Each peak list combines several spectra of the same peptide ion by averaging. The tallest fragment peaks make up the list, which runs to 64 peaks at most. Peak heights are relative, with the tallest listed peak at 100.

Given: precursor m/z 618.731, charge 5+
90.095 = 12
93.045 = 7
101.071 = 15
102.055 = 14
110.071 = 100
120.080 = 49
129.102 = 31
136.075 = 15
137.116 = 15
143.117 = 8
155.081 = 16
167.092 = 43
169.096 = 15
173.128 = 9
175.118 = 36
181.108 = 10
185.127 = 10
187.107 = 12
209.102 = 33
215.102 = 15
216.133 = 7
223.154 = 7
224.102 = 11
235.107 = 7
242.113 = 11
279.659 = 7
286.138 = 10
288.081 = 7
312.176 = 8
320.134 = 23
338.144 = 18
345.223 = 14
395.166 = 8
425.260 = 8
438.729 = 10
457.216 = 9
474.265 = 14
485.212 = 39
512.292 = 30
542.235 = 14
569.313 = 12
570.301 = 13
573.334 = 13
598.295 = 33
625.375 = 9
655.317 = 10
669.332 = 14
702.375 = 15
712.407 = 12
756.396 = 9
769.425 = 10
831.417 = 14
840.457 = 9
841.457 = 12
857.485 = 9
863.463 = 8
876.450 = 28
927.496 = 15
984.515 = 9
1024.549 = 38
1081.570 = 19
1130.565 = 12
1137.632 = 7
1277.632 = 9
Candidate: HAEFLAQDDGVIHLLH(+57.02)VLPGSASLSLHR (0.40); else HAEFLAQDDGVIH(+57.02)LLHVLPGSASLSLHR (0.40); else HAEFLAQD(+57.02)DGVIHLLHVLPGSASLSLHR (0.05); else HAEFLAQDD(+57.02)GVIHLLHVLPGSASLSLHR (0.05)
These differ only in where the modification sits.
Species: Escherichia coli
Explained peaks (top candidate):
101.07  imm(Q)
102.06  imm(E)
110.07  imm(H)
120.08  imm(F)
155.08  internal-PG
175.12  y1
181.11  a2
185.13  internal-LA
209.10  b2
224.10  internal-PGS-H2O
242.11  internal-PGS
288.08  internal-DDG
312.18  y2
320.13  b3-H2O
338.14  b3
425.26  y3
457.22  a4
485.21  b4
512.29  y4
570.30  a5
598.30  b5
625.38  y5
669.33  b6
712.41  y6
927.50  y9
1024.55  y10
1137.63  y11

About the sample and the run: Species sampled: Escherichia coli. Fragmentation: HCD.